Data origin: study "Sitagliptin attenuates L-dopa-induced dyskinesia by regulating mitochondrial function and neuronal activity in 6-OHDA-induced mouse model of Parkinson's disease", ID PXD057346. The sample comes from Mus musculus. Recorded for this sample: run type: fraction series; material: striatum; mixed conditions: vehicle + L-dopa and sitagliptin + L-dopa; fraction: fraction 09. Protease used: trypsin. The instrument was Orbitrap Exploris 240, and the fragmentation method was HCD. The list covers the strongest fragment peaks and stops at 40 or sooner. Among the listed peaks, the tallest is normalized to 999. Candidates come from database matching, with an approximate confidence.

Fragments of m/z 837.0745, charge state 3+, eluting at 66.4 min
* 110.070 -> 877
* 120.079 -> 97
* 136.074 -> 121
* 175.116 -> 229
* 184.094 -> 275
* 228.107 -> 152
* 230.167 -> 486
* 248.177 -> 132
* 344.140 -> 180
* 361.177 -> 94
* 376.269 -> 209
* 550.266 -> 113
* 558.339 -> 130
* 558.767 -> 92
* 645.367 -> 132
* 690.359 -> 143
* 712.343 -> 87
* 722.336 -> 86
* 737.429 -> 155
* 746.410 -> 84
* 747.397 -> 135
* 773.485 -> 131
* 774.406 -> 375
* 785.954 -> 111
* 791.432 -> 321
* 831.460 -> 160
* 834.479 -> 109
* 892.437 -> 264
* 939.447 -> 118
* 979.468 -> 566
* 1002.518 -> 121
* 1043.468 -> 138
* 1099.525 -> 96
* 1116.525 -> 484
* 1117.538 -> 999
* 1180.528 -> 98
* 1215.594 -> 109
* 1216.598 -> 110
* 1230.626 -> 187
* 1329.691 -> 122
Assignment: [+229.1629]-ISGASEK[+100.0160]DIVHSGLAYTM[+15.9949]ER - 0.40
Fragment annotation:
y1: 175.116
y9: 1043.468
y10: 1180.528
b4: 558.339
b5: 645.367
b6: 774.406
b7: 1002.518
b8: 1117.538
b9: 1230.626
b10: 1329.691
y6-CH4SO: 722.336
y8-CH4SO: 892.437
y9-CH4SO: 979.468
y10-CH4SO: 1116.525
y11-CH4SO: 1215.594
b8-H2O: 1099.525
b8-H2O 2+: 550.266
a6: 746.410
int K[+100.0160]D: 344.140
imm. H: 110.070
imm. Y: 136.074
intact tag: 230.167
y11-CH4SO isotope: 1216.598